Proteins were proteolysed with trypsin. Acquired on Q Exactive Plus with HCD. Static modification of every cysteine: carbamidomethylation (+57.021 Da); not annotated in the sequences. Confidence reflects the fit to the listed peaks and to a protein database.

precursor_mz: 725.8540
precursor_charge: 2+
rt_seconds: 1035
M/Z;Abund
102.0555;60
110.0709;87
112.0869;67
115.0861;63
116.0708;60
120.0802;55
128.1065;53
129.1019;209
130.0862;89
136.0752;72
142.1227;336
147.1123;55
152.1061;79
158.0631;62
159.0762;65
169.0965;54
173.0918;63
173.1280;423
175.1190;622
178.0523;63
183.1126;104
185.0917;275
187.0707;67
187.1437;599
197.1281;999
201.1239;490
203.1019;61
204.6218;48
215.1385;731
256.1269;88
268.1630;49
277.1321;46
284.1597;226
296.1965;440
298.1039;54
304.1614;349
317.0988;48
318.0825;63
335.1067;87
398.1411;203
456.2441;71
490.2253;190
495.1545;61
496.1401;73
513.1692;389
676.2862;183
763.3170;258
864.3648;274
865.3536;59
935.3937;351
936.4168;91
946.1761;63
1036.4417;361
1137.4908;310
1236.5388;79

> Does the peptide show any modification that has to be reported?
No modification to report.

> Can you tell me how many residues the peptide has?
Its length is 14 residues.

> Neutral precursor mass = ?
That works out to 1449.693 Da: (m/z − 1.00728) × 2.

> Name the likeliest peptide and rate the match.
LTVTTATSGEGEER (prob. 99%)

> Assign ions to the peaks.
immonium E = 102.0555; immonium R-NH3 = 112.0869; internal-GE-CO = 159.0762; internal-TA = 173.0918; internal-TV-CO = 173.1280; y1+ = 175.1190; internal-TV-H2O = 183.1126; internal-TT-H2O = 185.0917; internal-GE = 187.0707; a2+ = 187.1437; b2-H2O+ = 197.1281; internal-TV = 201.1239; internal-TT = 203.1019; b2+ = 215.1385; b3-H2O+ = 296.1965; y2+ = 304.1614; y4+ = 490.2253; y6+ = 676.2862; y7+ = 763.3170; y8+ = 864.3648; y9+ = 935.3937; y10+ = 1036.4417; y11+ = 1137.4908